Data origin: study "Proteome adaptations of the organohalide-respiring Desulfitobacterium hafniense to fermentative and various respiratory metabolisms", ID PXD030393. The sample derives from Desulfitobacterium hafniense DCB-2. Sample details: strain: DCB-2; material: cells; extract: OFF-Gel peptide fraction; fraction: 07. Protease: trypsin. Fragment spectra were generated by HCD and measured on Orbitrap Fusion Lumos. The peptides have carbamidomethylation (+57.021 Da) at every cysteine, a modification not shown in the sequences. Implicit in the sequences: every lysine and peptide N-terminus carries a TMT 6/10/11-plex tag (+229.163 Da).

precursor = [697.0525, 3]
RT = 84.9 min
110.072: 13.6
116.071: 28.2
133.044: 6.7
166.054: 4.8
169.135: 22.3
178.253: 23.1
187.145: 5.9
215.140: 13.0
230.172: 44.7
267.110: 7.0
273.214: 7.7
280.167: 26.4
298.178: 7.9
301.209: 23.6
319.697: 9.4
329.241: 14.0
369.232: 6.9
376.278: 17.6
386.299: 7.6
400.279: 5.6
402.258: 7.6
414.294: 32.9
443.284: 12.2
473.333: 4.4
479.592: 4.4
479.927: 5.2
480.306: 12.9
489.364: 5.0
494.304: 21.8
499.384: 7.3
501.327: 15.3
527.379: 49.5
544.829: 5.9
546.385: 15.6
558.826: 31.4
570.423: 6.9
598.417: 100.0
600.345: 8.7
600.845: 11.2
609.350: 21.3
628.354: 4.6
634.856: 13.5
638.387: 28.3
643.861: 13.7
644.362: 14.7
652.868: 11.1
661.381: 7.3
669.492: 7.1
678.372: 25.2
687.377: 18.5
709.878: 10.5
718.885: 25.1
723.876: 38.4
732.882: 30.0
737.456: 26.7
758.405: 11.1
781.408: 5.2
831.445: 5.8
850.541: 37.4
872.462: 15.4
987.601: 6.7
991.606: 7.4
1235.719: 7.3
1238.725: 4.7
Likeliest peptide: VATHVLHETSCPVTIVP 99%
Modifications: only the fixed ones; Chemical formula: C90[13C]4H154N23[15N]O27S; Monoisotopic mass: 2088.1241 Da; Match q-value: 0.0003; From protein: UspA domain protein (Dhaf_0870, B8FX47); Position in protein: 124-140; Cleavage: one end was not made by the enzyme; Order taken from the database: V13-I15
Peak labels: H immonium at 110.072, y1+ at 116.071, C(cam) immonium at 133.044, y2+ at 215.140, tag ion at 230.172, PVT-H2O internal at 280.167, PVT internal at 298.178, b4++ at 319.697, b1+ at 329.241, b5++ at 369.232, b2+ at 400.279, a3+ at 473.333, b7++ at 494.304, b3+ at 501.327, b8++ at 558.826, b9-H2O++ at 600.345, b9-H2O++ iso1 at 600.845, b9++ at 609.350, b4+ at 638.387, b10-H2O++ at 643.861, b10-H2O++ iso1 at 644.362, b10++ at 652.868, b11-H2O++ at 723.876, b11++ at 732.882, b5+ at 737.456, b12++ at 781.408, b6+ at 850.541, y8+ at 872.462, b7+ at 987.601